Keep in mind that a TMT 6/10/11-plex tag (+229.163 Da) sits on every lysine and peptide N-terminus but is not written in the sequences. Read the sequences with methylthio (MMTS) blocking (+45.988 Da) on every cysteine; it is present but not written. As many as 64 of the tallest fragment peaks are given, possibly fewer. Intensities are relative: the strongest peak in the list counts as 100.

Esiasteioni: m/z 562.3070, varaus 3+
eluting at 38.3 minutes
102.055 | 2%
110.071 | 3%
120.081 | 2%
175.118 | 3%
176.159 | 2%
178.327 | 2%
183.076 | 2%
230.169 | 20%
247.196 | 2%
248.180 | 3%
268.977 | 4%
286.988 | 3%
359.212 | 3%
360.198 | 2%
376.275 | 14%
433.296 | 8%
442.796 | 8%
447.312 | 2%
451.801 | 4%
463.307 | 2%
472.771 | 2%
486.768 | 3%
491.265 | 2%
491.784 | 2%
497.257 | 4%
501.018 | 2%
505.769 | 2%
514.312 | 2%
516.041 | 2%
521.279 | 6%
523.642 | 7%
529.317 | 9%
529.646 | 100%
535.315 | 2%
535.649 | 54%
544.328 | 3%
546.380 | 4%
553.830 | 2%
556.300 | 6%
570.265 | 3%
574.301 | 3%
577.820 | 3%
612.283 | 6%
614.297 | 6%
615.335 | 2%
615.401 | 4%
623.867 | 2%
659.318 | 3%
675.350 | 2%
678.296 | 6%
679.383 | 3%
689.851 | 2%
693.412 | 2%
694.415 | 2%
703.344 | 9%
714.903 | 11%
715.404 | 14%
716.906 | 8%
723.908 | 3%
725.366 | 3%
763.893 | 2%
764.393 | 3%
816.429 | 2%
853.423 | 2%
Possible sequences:
1) ESQELRS(+79.97)LGK - very high
Elemental formula: C63[13C]8H124N17[15N]2O25P
Monoisotopic mass: 1683.8962 Da
Precursor error: +1.7 ppm
Explained intensity: 50%
Species: Mus musculus
Peak annotations:
102.055 | 2% imm(E)
110.071 | 3% unknown
120.081 | 2% unknown
175.118 | 3% unknown
176.159 | 2% unknown
178.327 | 2% unknown
183.076 | 2% unknown
230.169 | 20% whole tag
247.196 | 2% unknown
248.180 | 3% unknown
268.977 | 4% unknown
286.988 | 3% unknown
359.212 | 3% b1
360.198 | 2% unknown
376.275 | 14% y1
433.296 | 8% y2
442.796 | 8% y6-H3PO4++
447.312 | 2% unknown
451.801 | 4% unknown
463.307 | 2% unknown
472.771 | 2% unknown
486.768 | 3% b6++
491.265 | 2% unknown
491.784 | 2% y6++
497.257 | 4% unknown
501.018 | 2% unknown
505.769 | 2% unknown
514.312 | 2% unknown
516.041 | 2% unknown
521.279 | 6% b7-H3PO4++
523.642 | 7% unknown
529.317 | 9% unknown
529.646 | 100% p-H3PO4+++
535.315 | 2% unknown
535.649 | 54% unknown
544.328 | 3% unknown
546.380 | 4% y3
553.830 | 2% unknown
556.300 | 6% y7++
570.265 | 3% b7++
574.301 | 3% b3
577.820 | 3% b8-H3PO4++
612.283 | 6% unknown
614.297 | 6% unknown
615.335 | 2% unknown
615.401 | 4% y4-H3PO4
623.867 | 2% unknown
659.318 | 3% unknown
675.350 | 2% a4
678.296 | 6% unknown
679.383 | 3% unknown
689.851 | 2% unknown
693.412 | 2% unknown
694.415 | 2% unknown
703.344 | 9% b4
714.903 | 11% unknown
715.404 | 14% unknown
716.906 | 8% unknown
723.908 | 3% unknown
725.366 | 3% unknown
763.893 | 2% unknown
764.393 | 3% unknown
816.429 | 2% b5
853.423 | 2% unknown

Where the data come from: Organism: Mus musculus. Recorded for this sample: strain: C57BL/6J; material: quadriceps muscle; extract: TiO2 phosphopeptide enrichment (acetyl-lysine flow-through); sex: female; mixed groups: young, aged, aged + Corylin, pooled reference. Proteins were proteolysed with trypsin. The peptides were measured on Orbitrap Fusion Lumos.